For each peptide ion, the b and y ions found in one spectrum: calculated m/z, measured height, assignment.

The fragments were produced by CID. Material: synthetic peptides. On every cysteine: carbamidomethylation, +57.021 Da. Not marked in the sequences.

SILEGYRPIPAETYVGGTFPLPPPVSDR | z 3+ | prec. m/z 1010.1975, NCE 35
377.178 2 y3
384.206 8 y7++
489.274 4 y9++
562.809 4 y10++
563.816 3 b10++
573.299 3 y5
670.352 8 y6
714.380 1 b13++
719.888 2 y14++
767.405 63 y7
795.912 5 b14++
819.436 4 b7
845.446 12 b15++
873.957 3 b16++
880.489 4 y8
902.467 5 b17++
952.991 19 b18++
977.541 100 y9
1000.510 2 y19++
1026.526 9 b19++
1029.573 8 b9
1075.052 5 b20++
1124.610 16 y10
1126.625 4 b10
1131.594 52 b21++
1180.120 5 b22++
1183.629 1 y22++
1197.663 2 b11
1225.658 3 y11
1228.647 2 b23++
1265.160 2 y23++
1277.173 1 b24++
1282.679 3 y12
1326.705 7 b12
1339.700 6 y13
1427.753 2 b13
1438.769 2 y14
1590.816 2 b14
1689.885 4 b15
1904.975 1 b18

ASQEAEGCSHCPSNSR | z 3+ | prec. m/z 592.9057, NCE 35
287.135 3 b3
360.658 1 y6++
416.178 12 b4
429.188 4 y7++
472.704 10 y8++
487.215 10 b5
529.204 6 b10++
552.719 11 y9++
560.279 7 y5
581.230 100 y10++
616.257 6 b6
645.751 55 y11++
673.279 2 b7
681.270 94 y12++
720.309 2 y6
745.791 97 y13++
801.799 24 b15++
809.820 30 y14++
833.309 1 b8
853.336 2 y15++

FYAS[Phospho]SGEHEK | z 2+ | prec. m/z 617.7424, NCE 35
276.155 18 y2
300.143 4 y5++
311.139 80 b2
343.659 3 y6++
382.176 20 b3
427.158 1 y7++
462.677 5 y8++
480.168 4 b8++
542.257 12 y4
544.208 40 y9++
549.174 12 b4
599.278 100 y5
636.207 3 b5
686.310 32 y6
822.271 2 b7
853.309 37 y7
924.346 77 y8
959.329 6 b8
1087.409 10 y9
1088.372 6 b9

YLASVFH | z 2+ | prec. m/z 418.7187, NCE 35
277.155 47 b2
303.145 2 y2
348.192 7 b3
402.214 3 y3
489.246 9 y4
560.283 100 y5
673.367 3 y6

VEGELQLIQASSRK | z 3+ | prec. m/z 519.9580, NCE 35
229.118 7 b2
572.346 5 y10++
636.867 1 y11++
665.378 100 y12++
729.899 19 y13++